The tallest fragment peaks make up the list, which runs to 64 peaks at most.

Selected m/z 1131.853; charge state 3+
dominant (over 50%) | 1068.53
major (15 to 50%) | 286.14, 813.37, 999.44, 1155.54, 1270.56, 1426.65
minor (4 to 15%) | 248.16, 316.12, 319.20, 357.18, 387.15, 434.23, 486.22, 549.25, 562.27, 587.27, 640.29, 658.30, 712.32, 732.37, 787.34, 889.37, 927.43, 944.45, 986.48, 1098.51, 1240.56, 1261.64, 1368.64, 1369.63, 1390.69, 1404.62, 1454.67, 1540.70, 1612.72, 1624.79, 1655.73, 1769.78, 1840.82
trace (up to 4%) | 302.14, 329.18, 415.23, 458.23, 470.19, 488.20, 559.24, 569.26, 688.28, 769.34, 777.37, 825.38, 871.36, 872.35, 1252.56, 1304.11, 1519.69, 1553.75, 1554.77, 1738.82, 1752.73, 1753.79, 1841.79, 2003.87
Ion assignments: 248.16 y2 | 319.20 y3 | 434.23 y4 | 549.25 y5 | 712.32 y6 | 813.37 y7 | 999.44 y8 | 1098.51 y9 | 1155.54 y10 | 1270.56 y11 | 1369.63 y12 | 1426.65 y13 | 1540.70 y14 | 1655.73 y15 | 1769.78 y16 | 1840.82 y17 | 2003.87 y18 | 1304.11 y23^2+ | 1454.67 y26^2+ | 286.14 b3 | 357.18 b4 | 486.22 b5 | 587.27 b6 | 658.30 b7 | 787.34 b8 | 458.23 b9^2+ | 986.48 b10 | 1261.64 b12 | 1390.69 b13 | 1553.75 b14 | 777.37 b14^2+ | 1624.79 b15 | 1738.82 b16 | 927.43 b17^2+ | 1252.56 y11-H2O | 1752.73 y16-NH3 | 569.26 b6-H2O | 640.29 b7-H2O | 769.34 b8-H2O | 329.18 a4 | 302.14 int(AET) | 316.12 int(DAE)
Top candidate: AVDAETAEKAFKQ(+0.98)YANDNGVDGVWTYDDATK (95%)
Modified residues: deamidation on Q13
Calculated monoisotopic mass: 3392.5321 Da
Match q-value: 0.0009
Taxon: Streptococcus sp.
Observed mass: 3392.537 Da
Order taken from the database: A1-D3, F11-K12, T30-K31

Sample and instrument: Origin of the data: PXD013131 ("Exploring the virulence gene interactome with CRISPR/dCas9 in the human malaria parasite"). The sample originates from Plasmodium falciparum 3D7. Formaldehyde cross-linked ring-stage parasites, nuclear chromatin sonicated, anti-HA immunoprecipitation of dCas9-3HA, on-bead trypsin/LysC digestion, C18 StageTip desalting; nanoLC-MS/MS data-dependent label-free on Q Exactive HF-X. Conditions of this sample: strain: 3D7. Enzyme: trypsin. Instrument: Q Exactive HF-X; fragmentation: HCD.